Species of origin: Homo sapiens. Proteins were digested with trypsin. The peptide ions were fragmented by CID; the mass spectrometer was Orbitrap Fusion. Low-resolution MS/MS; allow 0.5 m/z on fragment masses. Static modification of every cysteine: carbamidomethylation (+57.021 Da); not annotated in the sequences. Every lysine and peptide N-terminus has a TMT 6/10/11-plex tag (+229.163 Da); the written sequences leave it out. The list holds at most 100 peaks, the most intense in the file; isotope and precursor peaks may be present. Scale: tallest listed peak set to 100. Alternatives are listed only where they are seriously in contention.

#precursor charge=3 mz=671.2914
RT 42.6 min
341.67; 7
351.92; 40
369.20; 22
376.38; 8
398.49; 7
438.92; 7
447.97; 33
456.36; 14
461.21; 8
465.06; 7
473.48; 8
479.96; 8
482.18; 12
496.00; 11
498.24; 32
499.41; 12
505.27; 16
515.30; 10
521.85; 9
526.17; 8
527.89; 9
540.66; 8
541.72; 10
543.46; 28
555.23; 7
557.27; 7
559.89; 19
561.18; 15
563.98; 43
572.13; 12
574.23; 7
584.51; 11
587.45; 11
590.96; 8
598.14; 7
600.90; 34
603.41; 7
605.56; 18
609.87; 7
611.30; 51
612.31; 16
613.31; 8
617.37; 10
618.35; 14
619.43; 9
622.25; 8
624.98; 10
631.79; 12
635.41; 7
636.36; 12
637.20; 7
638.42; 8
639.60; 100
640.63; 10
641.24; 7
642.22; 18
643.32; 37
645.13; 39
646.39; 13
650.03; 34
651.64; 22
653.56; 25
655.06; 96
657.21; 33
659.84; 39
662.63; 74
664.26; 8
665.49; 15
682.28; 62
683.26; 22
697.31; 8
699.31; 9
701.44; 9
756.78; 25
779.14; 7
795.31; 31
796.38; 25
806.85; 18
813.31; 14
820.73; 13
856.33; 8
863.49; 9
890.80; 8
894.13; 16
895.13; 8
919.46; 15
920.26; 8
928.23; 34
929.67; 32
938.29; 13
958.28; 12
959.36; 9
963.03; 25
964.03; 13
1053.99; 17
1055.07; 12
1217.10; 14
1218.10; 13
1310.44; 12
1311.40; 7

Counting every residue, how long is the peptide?
The peptide has 14 residues.

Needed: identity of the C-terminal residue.
The residue is arginine (R).

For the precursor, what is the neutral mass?
Result 2010.852 Da; calc: (m/z − 1.00728) × 3.

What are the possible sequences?
  DCCNDCYLALEHGR - 0.99

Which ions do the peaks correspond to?
y6^2: 341.67
y3: 369.20
y7^2: 398.49
y8^2: 479.96
y4: 498.24
y4 iso1: 499.41
b2: 505.27
y9^2: 559.89
y5: 611.30
y5 iso1: 612.31
y10^2: 617.37
y6: 682.28
y6 iso1: 683.26
b9^2: 701.44
b4: 779.14
y7: 795.31
b11-H2O^2: 813.31
b12^2: 890.80
b13^2: 919.46

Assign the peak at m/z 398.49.
m/z 398.49 is labelled y7^2, which refers to the last 7 residues (LALEHGR), charge 2+.